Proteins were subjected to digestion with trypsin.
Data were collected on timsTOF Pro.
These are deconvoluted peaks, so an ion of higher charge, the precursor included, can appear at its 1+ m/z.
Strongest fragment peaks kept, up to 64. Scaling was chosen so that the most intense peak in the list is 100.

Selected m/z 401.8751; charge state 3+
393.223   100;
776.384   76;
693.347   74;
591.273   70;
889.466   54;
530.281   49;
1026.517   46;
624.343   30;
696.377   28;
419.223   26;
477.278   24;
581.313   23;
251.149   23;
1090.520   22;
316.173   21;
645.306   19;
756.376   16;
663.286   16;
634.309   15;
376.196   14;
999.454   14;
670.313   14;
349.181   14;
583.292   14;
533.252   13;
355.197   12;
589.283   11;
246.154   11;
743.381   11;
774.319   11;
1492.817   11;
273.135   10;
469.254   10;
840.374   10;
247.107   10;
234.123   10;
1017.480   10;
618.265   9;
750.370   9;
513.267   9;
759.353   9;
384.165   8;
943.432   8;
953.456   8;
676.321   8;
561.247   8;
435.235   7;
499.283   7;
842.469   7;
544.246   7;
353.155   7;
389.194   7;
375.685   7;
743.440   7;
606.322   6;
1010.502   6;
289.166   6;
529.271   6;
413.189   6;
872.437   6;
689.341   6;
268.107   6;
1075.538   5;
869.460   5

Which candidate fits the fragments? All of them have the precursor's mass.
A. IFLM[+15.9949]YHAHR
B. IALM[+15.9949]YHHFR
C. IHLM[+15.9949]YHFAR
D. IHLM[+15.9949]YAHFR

The peptide is IHLM[+15.9949]YHFAR (C).

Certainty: 0.99
Peak annotations: 393.223 (y3); 776.384 (y6-CH4SO); 693.347 (y5); 889.466 (y7-CH4SO); 530.281 (y4); 1026.517 (y8-CH4SO); 251.149 (b2); 1090.520 (y8); 376.196 (y3-NH3); 246.154 (y2); 840.374 (y6); 953.456 (y7); 676.321 (y5-NH3); 561.247 (internal HLM[+15.9949]Y)